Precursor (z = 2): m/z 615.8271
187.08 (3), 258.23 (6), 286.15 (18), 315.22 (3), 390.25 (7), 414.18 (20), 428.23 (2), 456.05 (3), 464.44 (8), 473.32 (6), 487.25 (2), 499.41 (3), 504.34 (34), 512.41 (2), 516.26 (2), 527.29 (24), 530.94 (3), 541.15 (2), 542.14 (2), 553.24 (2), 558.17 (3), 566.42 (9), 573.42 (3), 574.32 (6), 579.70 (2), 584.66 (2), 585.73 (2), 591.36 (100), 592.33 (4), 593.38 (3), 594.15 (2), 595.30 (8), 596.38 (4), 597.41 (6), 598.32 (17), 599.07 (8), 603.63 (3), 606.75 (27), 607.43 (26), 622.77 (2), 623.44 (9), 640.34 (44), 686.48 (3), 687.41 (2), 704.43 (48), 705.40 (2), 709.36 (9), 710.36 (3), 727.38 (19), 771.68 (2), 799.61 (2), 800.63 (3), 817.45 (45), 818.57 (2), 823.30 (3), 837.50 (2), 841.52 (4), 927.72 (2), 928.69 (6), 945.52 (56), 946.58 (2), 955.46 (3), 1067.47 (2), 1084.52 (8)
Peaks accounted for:
390.25  y3
504.34  y4
591.36  y5
704.43  y6
817.45  y7
945.52  y8
473.32  y8^2
566.42  y9^2
286.15  b2
414.18  b3
527.29  b4
640.34  b5
727.38  b6
841.52  b7
955.46  b8
1084.52  b9
487.25  y4-NH3
574.32  y5-NH3
464.44  y8-H2O^2
623.44  b5-NH3
709.36  b6-H2O
1067.47  b9-NH3
499.41  a4
606.75  prec-H2O^2
592.33  y5+i
705.40  y6+i
818.57  y7+i
946.58  y8+i
Interpretation: VWQLLSNNEK
Estimated confidence: confident
Could also be: none close
Modified residues: none
Formula: C55H87N15O17
Mass error: -0.6 ppm
Explained intensity: 78%
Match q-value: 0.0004
Neutral mass: 1229.640 Da

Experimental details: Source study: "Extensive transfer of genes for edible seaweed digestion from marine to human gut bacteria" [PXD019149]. Sample source (organism): Bacteroides thetaiotaomicron. Experimental condition: strain: 3731. Cleavage enzyme: trypsin. Instrument = LTQ Orbitrap Classic; fragmentation = CID. Fragment tolerance: 0.5 m/z.